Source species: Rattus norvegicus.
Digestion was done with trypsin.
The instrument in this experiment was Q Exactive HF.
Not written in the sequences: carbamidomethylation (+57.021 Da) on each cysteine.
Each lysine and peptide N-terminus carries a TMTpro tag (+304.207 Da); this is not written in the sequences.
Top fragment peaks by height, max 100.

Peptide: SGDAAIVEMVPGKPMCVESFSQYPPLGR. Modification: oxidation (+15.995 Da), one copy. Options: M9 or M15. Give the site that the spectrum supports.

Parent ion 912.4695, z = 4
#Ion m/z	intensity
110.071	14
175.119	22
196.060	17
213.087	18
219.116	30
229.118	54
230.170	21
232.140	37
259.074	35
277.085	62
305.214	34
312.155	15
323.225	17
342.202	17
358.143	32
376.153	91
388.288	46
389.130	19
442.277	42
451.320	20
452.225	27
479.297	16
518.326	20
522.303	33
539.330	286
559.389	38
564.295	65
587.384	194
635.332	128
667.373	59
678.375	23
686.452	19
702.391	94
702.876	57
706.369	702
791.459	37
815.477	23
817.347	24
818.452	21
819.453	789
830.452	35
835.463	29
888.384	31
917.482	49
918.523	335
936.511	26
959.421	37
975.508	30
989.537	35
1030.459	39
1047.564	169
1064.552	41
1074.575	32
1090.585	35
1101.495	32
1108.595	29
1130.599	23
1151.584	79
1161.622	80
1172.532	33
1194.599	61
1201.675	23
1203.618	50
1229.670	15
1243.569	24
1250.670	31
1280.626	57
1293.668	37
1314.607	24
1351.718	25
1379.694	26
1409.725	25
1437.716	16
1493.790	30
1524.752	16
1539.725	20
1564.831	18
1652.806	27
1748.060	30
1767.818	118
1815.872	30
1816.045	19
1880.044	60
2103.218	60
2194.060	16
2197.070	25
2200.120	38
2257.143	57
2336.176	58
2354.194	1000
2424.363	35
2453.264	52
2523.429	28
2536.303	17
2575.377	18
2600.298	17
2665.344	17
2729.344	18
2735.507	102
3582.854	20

Agreement with b9 at 1194.599, y15 at 1767.818 and y18 at 2354.194 is found for M9 but not for M15. The answer is M9, corresponding to SGDAAIVEM(ox)VPGKPMCVESFSQYPPLGR.

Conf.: 0.99
Labelled peaks:
- 175.119: y1
- 232.140: y2
- 442.277: y4
- 539.330: y5
- 702.391: y6
- 830.452: y7
- 917.482: y8
- 1064.552: y9
- 1151.584: y10
- 1280.626: y11
- 1379.694: y12
- 1539.725: y13
- 1767.818: y15
- 2200.120: y16
- 2257.143: y17
- 2354.194: y18
- 2453.264: y19
- 2600.298: y20
- 2729.344: y21
- 564.295: b3
- 635.332: b4
- 706.369: b5
- 819.453: b6
- 918.523: b7
- 1047.564: b8
- 1194.599: b9
- 1293.668: b10
- 1880.044: b13
- 522.303: y5-NH3
- 2336.176: y18-H2O
- 2536.303: y20-CH4SO
- 2665.344: y21-CH4SO
- 1130.599: b9-CH4SO
- 1229.670: b10-CH4SO
- 1816.045: b13-CH4SO
- 678.375: a5
- 791.459: a6
- 229.118: int VE
- 259.074: int EM(ox)-H2O
- 277.085: int EM(ox)
- 342.202: int IVE
- 358.143: int VEM(ox)-H2O
- 376.153: int VEM(ox)
- 389.130: int PMC
- 587.384: int PGK
- 686.452: int VPGK
- 815.477: int PGKPM
- 975.508: int PGKPMC
- 305.214: whole tag